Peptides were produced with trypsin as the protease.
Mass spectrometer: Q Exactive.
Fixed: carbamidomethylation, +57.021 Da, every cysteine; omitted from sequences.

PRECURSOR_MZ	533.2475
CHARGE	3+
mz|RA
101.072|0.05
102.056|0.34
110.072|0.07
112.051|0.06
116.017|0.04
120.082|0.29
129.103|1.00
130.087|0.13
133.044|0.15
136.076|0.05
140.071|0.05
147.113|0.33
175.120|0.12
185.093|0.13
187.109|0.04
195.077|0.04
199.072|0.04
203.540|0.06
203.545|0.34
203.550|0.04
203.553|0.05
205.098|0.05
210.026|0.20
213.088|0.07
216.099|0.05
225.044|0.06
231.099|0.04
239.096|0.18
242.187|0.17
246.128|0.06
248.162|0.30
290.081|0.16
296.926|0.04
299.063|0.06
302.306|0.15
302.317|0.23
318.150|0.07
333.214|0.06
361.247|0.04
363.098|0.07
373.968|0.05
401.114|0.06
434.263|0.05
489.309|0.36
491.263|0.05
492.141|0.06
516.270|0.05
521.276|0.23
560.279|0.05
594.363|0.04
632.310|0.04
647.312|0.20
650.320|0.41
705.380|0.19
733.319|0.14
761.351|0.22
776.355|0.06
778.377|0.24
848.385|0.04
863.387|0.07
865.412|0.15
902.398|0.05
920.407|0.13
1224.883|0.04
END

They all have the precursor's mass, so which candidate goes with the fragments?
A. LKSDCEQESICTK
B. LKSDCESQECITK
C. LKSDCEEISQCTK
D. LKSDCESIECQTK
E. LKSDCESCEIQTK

LKSDCESQECITK, listed as B.

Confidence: high
Ions assigned: [(129.103, "y1-H2O"), (650.320, "y5"), (102.056, "E immonium"), (147.113, "y1"), (248.162, "y2"), (778.377, "y6"), (521.276, "y4"), (761.351, "y6-NH3"), (242.187, "b2"), (133.044, "C(cam) immonium"), (865.412, "y7"), (733.319, "b6"), (130.087, "y1-NH3"), (363.098, "internal SDC"), (492.141, "internal SDCE"), (101.072, "Q immonium"), (632.310, "y5-H2O"), (848.385, "y7-NH3"), (361.247, "y3")]